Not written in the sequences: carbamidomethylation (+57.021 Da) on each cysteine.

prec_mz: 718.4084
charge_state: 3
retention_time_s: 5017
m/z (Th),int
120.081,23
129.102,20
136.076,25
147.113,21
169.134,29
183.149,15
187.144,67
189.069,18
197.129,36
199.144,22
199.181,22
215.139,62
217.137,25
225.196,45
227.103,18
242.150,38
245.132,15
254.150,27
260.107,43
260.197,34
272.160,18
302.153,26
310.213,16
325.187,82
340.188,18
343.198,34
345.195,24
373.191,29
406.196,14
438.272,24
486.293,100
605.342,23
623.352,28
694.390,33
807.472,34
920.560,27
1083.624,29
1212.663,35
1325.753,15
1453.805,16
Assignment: AGITIIMGAIEYLLAHPEIK, probability 99%
Mods: none; Chemical formula: C100H165N23O27S; Theoretical neutral mass: 2152.1966 Da; Bonds covered: 13 of 19; Source protein: Peptidase T (pepT, Q73P74); Position in protein: 139-158; Species: Treponema denticola; Residues the ladder does not order: A1-I3, I5-M7, G8-A9, P17-E18
Peaks accounted for: 129.102 -> y1-18; 136.076 -> Y immonium; 147.113 -> y1; 187.144 -> int(IT-28); 189.069 -> int(MG); 197.129 -> int(IT-18); 215.139 -> int(IT); 217.137 -> int(IM-28); 227.103 -> int(PE); 242.150 -> b3; 245.132 -> int(IM); 254.150 -> int(GIT-18); 260.107 -> int(MGA); 260.197 -> y2; 272.160 -> int(GIT); 302.153 -> int(IMG); 325.187 -> b4-18; 340.188 -> int(PEI); 343.198 -> b4; 373.191 -> int(IMGA); 406.196 -> int(IEY); 438.272 -> b5-18; 486.293 -> y4; 605.342 -> y5-18; 623.352 -> y5; 694.390 -> y6; 807.472 -> y7; 920.560 -> y8; 1083.624 -> y9; 1212.663 -> y10; 1325.753 -> y11; 1453.805 -> y13

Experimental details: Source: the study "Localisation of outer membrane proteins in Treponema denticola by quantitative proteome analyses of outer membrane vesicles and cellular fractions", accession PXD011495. organism=Treponema denticola ATCC 35405. The sample: strain: ATCC 35405. Proteins were cut into peptides with trypsin. Peptides were fragmented with HCD and the spectra were recorded on Q Exactive.